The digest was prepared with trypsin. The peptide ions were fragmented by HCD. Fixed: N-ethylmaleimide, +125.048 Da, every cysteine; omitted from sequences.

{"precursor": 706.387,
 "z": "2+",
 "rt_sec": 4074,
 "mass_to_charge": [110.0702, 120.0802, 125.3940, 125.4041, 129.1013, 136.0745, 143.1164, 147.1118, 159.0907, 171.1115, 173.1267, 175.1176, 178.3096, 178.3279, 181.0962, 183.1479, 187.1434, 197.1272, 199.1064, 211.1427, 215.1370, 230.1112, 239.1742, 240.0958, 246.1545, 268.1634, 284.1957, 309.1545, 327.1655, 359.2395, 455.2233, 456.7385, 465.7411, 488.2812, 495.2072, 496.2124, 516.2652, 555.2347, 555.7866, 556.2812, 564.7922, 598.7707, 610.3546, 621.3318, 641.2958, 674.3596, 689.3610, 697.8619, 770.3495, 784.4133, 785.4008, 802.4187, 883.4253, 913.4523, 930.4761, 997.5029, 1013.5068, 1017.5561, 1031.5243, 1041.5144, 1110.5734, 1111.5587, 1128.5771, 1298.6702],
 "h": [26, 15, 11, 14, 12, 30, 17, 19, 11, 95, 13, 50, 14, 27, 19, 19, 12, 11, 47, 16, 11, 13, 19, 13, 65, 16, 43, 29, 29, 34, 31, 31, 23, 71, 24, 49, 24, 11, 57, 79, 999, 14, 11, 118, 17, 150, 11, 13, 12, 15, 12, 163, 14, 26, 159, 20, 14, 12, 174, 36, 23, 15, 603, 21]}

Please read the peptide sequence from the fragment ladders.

A neutral mass of 1410.759 Da follows from the precursor at m/z 706.387 with charge 2+.

y series, C-terminal residue first, counted from water plus a proton (19.018):
y1 175.1176: +156.0998 = R
y2 246.1545: +71.0369 = A
y3 359.2395: +113.0850 = L/I
y4 488.2812: +129.0417 = E
y5 674.3596: +186.0784 = W
y6 802.4187: +128.0591 = Q
y7 930.4761: +128.0574 = Q
y8 1031.5243: +101.0482 = T
y9 1128.5771: +97.0528 = P
y11 1298.6702: +170.0931 = tentatively A + V, or G + L/I, order unknown
Whole peptide (MH+) minus the last y ion: 113.10 = L/I

From a start of one proton (1.007), the b ions read from the N-terminal end:
b2 171.1115: +170.1042 = tentatively A + V, or G + L/I, order unknown
b3 284.1957: +113.0842 = L/I
b? 610.3546: +326.1589 = a gap, not read here

Given the precursor mass, the b ion at 171.1115 and the y ion at 1298.6702 break bonds that are 57.01 apart: G

Match: LGLPTQQWEIAR, calculated mass 1410.762 Da. The masses do not tell L from I, so that choice is not read from the ladders.

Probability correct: 0.99
Fragment matches:
y1	175.1176
y2	246.1545
y3	359.2395
y4	488.2812
y5	674.3596
y6	802.4187
y7	930.4761
y7^2	465.7411
y8	1031.5243
y8^2	516.2652
y9	1128.5771
y9^2	564.7922
y10^2	621.3318
y11	1298.6702
b2	171.1115
b3	284.1957
b6	610.3546
y6-H2O	784.4133
y7-NH3	913.4523
y7-H2O^2	456.7385
y8-H2O	1013.5068
y9-H2O	1110.5734
y9-NH3	1111.5587
y9-H2O^2	555.7866
y9-NH3^2	556.2812
a2	143.1164
int(PT-H2O)	181.0962
int(LP-CO)	183.1479
int(PT)	199.1064
int(LP)	211.1427
int(TQ)	230.1112
int(GLP)	268.1634
int(PTQ-H2O)	309.1545
int(PTQ)	327.1655
int(PTQQ)	455.2233
int(PTQQWE)	770.3495
imm(W)	159.0907